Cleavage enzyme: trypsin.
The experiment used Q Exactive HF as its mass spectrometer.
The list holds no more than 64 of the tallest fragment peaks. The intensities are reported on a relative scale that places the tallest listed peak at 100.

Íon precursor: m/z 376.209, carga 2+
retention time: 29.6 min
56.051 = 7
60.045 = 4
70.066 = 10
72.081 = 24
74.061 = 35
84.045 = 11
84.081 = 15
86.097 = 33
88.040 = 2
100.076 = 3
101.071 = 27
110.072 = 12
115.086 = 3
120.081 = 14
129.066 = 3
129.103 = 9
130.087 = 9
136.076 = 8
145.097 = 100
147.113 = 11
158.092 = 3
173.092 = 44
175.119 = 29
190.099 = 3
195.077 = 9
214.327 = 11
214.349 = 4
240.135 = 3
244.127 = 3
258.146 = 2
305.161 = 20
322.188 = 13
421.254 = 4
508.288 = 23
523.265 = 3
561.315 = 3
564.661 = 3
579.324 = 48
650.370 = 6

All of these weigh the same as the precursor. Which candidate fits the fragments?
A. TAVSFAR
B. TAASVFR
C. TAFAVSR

The peptide is TAASVFR (B). Matching the b and y ions to the spectrum gives 4 for A, 8 for B and 4 for C.

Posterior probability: 99%
Marked peaks: 60.045 immonium S; 72.081 immonium V; 74.061 a1+; 120.081 immonium F; 145.097 a2+; 158.092 y1-NH3+; 173.092 b2+; 175.119 y1+; 240.135 internal ASV-H2O; 244.127 b3+; 258.146 internal ASV; 305.161 y2-NH3+; 322.188 y2+; 421.254 y3+; 508.288 y4+; 561.315 y5-H2O+; 579.324 y5+; 650.370 y6+